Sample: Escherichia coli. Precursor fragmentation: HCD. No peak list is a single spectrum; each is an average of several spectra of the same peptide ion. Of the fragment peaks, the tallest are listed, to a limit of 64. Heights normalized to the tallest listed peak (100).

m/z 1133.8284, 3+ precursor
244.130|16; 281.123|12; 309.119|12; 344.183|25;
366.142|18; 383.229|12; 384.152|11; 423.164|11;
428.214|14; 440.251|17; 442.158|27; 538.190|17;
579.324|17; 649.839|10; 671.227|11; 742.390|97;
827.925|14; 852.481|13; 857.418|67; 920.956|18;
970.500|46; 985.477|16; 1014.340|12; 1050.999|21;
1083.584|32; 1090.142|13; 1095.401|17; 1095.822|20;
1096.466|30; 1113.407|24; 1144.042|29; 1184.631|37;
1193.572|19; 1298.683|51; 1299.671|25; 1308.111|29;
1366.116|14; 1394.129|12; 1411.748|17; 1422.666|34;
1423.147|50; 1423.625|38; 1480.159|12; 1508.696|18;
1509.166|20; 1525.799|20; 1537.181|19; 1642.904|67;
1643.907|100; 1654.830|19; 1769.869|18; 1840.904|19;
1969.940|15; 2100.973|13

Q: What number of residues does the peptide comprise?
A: 32 amino acid residues.

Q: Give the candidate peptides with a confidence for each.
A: GGPDGGDGGDGGDVWMEADENLNTLIDYRFEK
Confidence: near certain

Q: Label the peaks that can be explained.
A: 579.324 y4 | 742.390 y5 | 857.418 y6 | 970.500 y7 | 1083.584 y8 | 1184.631 y9 | 1298.683 y10 | 649.839 y10++ | 1411.748 y11 | 1525.799 y12 | 1654.830 y13 | 827.925 y13++ | 1769.869 y14 | 1840.904 y15 | 920.956 y15++ | 1969.940 y16 | 985.477 y16++ | 2100.973 y17 | 1050.999 y17++ | 1144.042 y18++ | 1193.572 y19++ | 1308.111 y22++ | 1394.129 y24++ | 1480.159 y26++ | 1537.181 y28++ | 1095.822 y30+++ | 384.152 b5 | 1014.340 b13 | 1113.407 b14 | 309.119 b4-H2O | 366.142 b5-H2O | 423.164 b6-H2O | 538.190 b7-H2O | 1095.401 b14-H2O | 442.158 PDGGD internal | 1299.671 y10 13C